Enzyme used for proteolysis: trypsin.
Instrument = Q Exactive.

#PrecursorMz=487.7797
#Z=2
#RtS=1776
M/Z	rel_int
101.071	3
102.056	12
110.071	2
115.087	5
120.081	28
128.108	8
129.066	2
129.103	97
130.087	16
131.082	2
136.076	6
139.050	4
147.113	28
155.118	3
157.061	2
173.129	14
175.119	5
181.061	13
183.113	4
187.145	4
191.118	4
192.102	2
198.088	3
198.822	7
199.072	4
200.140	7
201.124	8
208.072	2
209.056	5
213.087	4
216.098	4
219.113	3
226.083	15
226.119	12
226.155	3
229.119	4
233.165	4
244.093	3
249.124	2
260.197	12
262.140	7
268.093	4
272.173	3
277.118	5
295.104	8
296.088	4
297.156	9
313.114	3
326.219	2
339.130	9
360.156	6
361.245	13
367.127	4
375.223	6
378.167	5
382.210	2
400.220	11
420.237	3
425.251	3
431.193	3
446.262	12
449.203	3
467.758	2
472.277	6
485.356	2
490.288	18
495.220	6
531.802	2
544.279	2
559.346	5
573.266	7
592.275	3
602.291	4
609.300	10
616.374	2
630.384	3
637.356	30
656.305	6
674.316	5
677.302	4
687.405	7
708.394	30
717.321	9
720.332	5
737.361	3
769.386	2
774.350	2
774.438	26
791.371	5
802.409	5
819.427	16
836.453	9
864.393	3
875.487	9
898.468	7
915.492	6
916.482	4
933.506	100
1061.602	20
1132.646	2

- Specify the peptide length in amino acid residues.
  Residues: 10.

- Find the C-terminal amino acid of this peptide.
  Lysine, symbol K.

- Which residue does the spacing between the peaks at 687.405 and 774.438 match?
  The peaks are 87.033 apart, matching serine (S) with residue mass 87.032.

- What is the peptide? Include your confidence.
  - VTSGAIAIDK [99%]

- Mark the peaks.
  y1-H2O = 129.103 | y1-NH3 = 130.087 | y1 = 147.113 | a2 = 173.129 | b2-H2O = 183.113 | b2 = 201.124 | y2 = 262.140 | y3 = 375.223 | y4 = 446.262 | y5 = 559.346 | y6 = 630.384 | y7 = 687.405 | y8 = 774.438 | y9 = 875.487
Probable co-eluting peptide: ENSAKPQAFETIK (3+), giving b2 = 244.093 | y2 = 260.197 | y3 = 361.245 | y4 = 490.288 | y5 = 637.356 | y6 = 708.394 | y7 = 836.453 | y8 = 933.506 | y9 = 1061.602 | y10 = 1132.646